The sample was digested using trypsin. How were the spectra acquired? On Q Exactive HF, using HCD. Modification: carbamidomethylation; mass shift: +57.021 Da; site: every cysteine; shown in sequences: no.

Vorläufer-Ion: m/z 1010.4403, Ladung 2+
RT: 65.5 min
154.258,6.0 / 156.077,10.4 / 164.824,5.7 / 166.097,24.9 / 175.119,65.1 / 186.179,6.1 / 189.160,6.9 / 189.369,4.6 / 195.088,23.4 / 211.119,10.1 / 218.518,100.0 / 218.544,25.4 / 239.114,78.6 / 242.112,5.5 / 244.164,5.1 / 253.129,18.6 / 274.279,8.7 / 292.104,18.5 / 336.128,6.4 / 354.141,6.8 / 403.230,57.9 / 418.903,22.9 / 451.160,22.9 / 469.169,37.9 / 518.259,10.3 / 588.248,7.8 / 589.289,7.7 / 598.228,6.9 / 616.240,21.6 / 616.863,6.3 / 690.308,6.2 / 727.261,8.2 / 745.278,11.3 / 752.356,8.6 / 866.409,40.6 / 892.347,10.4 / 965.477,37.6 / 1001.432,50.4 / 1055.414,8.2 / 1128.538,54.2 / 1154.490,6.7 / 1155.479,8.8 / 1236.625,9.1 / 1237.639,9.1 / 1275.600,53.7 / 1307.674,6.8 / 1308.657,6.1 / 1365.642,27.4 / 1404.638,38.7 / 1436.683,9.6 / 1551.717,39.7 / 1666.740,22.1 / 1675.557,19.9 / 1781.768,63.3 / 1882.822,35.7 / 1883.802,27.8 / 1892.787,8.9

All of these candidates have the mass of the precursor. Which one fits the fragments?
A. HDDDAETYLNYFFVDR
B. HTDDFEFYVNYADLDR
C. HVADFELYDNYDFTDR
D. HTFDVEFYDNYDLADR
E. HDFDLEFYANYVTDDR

Final answer: B, HTDDFEFYVNYADLDR. Matched b and y ions: 3 for A, 22 for B, 2 for C, 8 for D and 2 for E.

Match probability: 99%
Matched peaks:
ion	m/z
y1	175.119
a2	211.119
b2	239.114
b3-H2O	336.128
b3	354.141
y3	403.230
b4-H2O	451.160
b4	469.169
y4	518.259
y5	589.289
b5-H2O	598.228
b5	616.240
b6-H2O	727.261
b6	745.278
y6	752.356
y7	866.409
b7	892.347
y8	965.477
prec-H2O^2	1001.432
b8	1055.414
y9	1128.538
b9	1154.490
y10	1275.600
y11	1404.638
y12	1551.717
y13	1666.740
y14	1781.768
y15	1882.822